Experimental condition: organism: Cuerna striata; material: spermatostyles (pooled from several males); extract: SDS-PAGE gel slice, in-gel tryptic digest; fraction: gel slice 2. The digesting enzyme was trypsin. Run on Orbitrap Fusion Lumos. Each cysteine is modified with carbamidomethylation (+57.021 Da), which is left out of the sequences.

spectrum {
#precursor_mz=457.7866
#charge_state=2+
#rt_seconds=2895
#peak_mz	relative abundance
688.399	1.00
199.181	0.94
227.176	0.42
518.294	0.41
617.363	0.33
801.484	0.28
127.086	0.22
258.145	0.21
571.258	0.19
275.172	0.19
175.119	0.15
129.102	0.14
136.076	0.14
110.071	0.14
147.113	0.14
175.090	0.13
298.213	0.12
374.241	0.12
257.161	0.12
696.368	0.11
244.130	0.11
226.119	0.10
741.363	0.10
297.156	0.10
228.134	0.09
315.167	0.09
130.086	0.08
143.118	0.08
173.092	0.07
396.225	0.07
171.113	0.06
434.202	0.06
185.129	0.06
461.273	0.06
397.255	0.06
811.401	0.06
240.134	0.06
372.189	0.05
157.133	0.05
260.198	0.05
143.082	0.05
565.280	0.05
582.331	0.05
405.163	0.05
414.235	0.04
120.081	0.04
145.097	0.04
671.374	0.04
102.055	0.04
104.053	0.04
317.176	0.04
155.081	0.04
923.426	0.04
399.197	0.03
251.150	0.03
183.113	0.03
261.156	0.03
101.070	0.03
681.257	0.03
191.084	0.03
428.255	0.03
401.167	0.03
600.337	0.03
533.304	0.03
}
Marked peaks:
  147.113 y1
  275.172 y2
  374.241 y3
  461.273 y4
  518.294 y5
  617.363 y6
  688.399 y7
  801.484 y8
  227.176 b2
  298.213 b3
  129.102 y1-18
  130.086 y1-17
  257.161 y2-18
  258.145 y2-17
  600.337 y6-17
  671.374 y7-17
  199.181 a2
  143.118 internal-AV-28
  157.133 internal-LA-28
  171.113 internal-AV
  185.129 internal-LA
  226.119 internal-VGS-18
  228.134 internal-VQ
  244.130 internal-VGS
  297.156 internal-SVQ-18
  315.167 internal-SVQ
  372.189 internal-GSVQ
  101.070 immonium Q
Suggested sequence: ILAVGSVQK (prob. 99%)
Modified residues: none
Elemental formula: C41H75N11O12
Calculated monoisotopic mass: 913.5597 Da
Precursor mass error: -1.1 ppm
Matched intensity: 69%
Bond coverage: 8 of 8
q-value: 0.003
Source protein: Acetyltransferase component of pyruvate dehydrogenase complex (g.26865, A0A1B6FFH6)
Residues: 463-471
Precursor neutral mass: 913.559 Da
Cleavage: one end was not made by the enzyme